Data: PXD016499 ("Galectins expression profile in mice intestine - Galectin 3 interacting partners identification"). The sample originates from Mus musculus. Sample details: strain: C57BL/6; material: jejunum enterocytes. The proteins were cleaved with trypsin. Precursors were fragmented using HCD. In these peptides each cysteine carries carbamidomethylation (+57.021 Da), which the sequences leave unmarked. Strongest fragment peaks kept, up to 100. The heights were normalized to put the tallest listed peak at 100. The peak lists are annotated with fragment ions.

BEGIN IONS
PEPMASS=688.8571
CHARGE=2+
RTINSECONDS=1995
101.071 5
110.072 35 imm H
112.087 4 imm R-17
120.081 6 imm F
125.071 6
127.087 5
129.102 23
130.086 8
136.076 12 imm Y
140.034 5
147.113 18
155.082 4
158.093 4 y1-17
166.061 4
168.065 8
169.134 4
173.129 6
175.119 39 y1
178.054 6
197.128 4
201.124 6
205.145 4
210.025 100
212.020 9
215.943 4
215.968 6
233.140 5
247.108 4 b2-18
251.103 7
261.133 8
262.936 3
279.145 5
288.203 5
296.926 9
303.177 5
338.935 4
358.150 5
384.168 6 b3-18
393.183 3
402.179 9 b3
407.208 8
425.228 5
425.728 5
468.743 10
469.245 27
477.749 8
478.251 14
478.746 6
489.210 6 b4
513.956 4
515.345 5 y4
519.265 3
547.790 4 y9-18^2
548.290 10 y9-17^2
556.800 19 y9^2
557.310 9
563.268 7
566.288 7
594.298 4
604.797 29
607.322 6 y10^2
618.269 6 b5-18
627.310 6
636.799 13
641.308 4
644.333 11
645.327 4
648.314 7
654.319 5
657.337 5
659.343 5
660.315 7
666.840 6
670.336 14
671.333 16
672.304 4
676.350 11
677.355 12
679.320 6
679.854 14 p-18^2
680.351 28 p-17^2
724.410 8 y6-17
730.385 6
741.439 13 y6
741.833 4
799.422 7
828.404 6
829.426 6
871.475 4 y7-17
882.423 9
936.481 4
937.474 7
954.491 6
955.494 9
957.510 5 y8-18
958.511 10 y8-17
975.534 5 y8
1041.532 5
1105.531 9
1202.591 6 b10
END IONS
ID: YTHSFPEALRR, high, 99%
Theoretical neutral mass: 1375.6997 Da
Mass error: -0.0 ppm
Share of listed intensity explained: 29%
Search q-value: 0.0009
Organism: Mus musculus
Neutral mass: 1375.700 Da